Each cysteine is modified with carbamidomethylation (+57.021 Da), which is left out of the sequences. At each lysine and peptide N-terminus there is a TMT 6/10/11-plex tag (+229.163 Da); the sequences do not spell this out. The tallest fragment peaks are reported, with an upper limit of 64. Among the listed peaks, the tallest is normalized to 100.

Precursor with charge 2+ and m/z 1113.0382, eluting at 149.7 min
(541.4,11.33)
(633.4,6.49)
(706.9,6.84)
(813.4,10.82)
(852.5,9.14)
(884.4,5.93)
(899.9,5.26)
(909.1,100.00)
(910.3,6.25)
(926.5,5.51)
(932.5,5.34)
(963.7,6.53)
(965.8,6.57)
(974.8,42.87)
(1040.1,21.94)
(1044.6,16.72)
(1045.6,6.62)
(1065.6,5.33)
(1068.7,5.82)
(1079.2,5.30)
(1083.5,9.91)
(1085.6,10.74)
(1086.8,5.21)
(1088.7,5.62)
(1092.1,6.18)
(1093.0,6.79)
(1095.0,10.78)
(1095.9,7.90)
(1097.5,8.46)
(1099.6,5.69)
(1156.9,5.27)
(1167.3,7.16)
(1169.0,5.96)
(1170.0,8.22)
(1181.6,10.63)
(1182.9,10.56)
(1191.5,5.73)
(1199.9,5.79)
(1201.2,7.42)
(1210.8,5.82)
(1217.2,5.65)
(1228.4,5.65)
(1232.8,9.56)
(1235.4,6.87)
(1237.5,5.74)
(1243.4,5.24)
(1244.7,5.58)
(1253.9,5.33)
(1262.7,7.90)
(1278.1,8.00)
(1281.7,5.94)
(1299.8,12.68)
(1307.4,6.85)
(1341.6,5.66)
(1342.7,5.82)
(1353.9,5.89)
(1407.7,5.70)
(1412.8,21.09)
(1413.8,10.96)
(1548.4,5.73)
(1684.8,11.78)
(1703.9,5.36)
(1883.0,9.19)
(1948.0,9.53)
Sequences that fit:
- LPTPMDCPSAIYQLMMQ: 0.99
PTMs: only the fixed ones
Chemical formula: C94[13C]4H158N21[15N]O28S4
Mass error: +0.7 ppm
Backbone bonds with an ion: 8 of 16
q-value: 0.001
Source protein: Ephrin type-A receptor 2 (EPHA2, P29317)
Neutral mass: 2224.062 Da
Peptide ends: one end was not made by the enzyme
Residues whose order the peaks leave open: P2-T3, P4-D6, P8-A10, Y12-Q13, L14-M15, M16-Q17
Explained peaks: b3+ 541.4 | y5-NH3+ 633.4 | y6+ 813.4 | b6+ 884.4 | y7+ 926.5 | b7+ 1044.6 | b7+ iso1 1045.6 | y10+ 1181.6 | b10-H2O+ 1281.7 | b10+ 1299.8 | y11+ 1341.6 | y11+ iso1 1342.7 | b11+ 1412.8 | b11+ iso1 1413.8 | y14+ 1684.8 | b13+ 1703.9 | y16+ 1883.0 | b15+ 1948.0

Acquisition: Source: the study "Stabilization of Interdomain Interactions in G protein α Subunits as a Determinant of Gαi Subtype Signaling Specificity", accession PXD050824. The analysed material came from Homo sapiens. The sample was digested using trypsin. Acquired on Orbitrap Fusion with CID. MS2 resolution: low (0.5 m/z tolerance).